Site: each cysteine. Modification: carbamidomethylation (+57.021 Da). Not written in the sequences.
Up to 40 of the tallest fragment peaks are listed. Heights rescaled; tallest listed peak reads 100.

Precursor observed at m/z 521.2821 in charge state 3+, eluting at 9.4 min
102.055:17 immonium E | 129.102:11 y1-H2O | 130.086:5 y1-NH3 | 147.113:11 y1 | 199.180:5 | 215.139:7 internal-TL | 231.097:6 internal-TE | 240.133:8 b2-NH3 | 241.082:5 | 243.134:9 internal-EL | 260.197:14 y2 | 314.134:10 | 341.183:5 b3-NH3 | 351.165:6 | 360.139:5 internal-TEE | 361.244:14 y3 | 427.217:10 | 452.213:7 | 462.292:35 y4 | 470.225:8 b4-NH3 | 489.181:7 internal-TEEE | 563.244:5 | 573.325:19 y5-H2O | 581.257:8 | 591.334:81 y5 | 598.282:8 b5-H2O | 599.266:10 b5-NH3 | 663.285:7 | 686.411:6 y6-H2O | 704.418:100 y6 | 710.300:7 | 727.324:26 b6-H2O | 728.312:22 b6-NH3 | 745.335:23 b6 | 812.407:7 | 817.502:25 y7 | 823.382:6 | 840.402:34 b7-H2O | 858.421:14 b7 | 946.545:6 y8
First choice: QKTEEELLETTLK - 99%
Modifications: none
Molecular formula: C67H116N16O26
Calculated mass: 1560.8247 Da
Precursor error: -0.1 ppm
Intensity explained: 87%
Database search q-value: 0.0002
Measured neutral mass: 1560.824 Da

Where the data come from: Proteolytic enzyme: trypsin. Run on Orbitrap Fusion Lumos.